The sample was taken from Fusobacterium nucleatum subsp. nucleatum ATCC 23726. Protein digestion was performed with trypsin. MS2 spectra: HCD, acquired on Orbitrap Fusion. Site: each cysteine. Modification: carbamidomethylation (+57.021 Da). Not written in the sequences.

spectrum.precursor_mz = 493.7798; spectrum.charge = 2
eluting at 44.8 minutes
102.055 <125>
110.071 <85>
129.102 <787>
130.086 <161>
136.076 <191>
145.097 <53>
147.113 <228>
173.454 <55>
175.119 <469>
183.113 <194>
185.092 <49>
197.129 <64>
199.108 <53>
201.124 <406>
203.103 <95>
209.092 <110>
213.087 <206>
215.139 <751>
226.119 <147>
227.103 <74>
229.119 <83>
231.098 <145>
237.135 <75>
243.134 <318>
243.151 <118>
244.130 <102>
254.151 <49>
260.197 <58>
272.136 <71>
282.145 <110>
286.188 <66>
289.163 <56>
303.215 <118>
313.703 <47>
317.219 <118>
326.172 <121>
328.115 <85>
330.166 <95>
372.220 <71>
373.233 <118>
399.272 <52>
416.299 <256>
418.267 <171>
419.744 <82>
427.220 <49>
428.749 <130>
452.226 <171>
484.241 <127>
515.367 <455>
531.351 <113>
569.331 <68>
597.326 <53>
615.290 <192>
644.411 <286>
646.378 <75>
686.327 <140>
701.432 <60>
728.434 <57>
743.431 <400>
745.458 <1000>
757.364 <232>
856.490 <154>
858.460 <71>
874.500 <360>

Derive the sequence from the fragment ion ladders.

The precursor m/z of 493.7798 at charge 2+ translates to a neutral mass of 985.545 Da.

From a start of water plus a proton (19.018), the y ions read from the C-terminal end:
y1 147.113: +128.095 = K
y2 260.197: +113.084 = L/I
y3 317.219: +57.022 = G
y4 418.267: +101.048 = T
y5 531.351: +113.084 = L/I
y6 646.378: +115.027 = D
y7 743.431: +97.053 = P
y8 858.460: +115.029 = D
Delta (MH+ - last y): 128.09 = K

The matched peptide is KDPDITGIK, calculated mass 985.544 Da. Note that the steps do not separate L from I.

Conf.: very high, 99%
Fragment matches: y1-H2O = 129.102, y1-NH3 = 130.086, y1 = 147.113, y4-NH3 2+ = 201.124, b2-H2O = 226.119, b2-NH3 = 227.103, b2 = 244.130, y2 = 260.197, y3 = 317.219, y7 2+ = 372.220, y4 = 418.267, y5 = 531.351, y6 = 646.378, y7 = 743.431, y8 = 858.460
Looks chimeric with: LETEVLKR/2 at m/z 494.30, with y1 = 175.119, b2 = 243.134, y2 = 303.215, y3 = 416.299, y4 = 515.367, y5 = 644.411, y6 = 745.458, y7 = 874.500